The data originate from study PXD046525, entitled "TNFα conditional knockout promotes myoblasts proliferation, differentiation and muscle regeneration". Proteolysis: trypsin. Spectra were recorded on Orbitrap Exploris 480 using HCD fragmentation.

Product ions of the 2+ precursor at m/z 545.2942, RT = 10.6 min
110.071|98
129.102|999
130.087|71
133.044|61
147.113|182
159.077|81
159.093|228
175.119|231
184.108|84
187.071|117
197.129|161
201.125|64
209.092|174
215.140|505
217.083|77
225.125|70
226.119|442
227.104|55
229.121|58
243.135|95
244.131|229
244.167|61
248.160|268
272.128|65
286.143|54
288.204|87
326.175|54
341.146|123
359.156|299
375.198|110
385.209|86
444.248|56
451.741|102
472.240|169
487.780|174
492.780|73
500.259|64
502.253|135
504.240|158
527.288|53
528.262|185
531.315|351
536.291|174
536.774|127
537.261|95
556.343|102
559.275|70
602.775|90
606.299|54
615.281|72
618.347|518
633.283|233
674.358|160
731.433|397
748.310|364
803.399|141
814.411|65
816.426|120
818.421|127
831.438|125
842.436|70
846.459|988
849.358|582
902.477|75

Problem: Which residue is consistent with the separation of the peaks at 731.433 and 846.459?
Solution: Measured gap 115.026 versus residue mass 115.027: a match to aspartate (D).

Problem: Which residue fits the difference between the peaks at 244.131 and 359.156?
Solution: The two peaks differ by 115.025; this matches aspartate (D), residue mass 115.027.

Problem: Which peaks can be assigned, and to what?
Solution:
- y1-H2O, 129.102
- y1-NH3, 130.087
- y1, 147.113
- int IS, 201.125
- b2-H2O, 226.119
- b2-NH3, 227.104
- int DI, 229.121
- b2, 244.131
- y2, 248.160
- b3-H2O, 341.146
- b3, 359.156
- int ISPS, 385.209
- a4, 444.248
- b4, 472.240
- y9²⁺, 487.780
- y5, 531.315
- prec-H2O²⁺, 536.291
- prec-NH3²⁺, 536.774
- b5, 559.275
- y6, 618.347
- y7, 731.433
- b8, 842.436
- y8, 846.459

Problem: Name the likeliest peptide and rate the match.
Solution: DKDISPSVTK, probability 99%
Probable co-eluting peptide: ELTDEEAER [z=2] - y1 175.119, b2 243.135, y3 375.198, y4 504.240, y5 633.283, y6 748.310, y7 849.358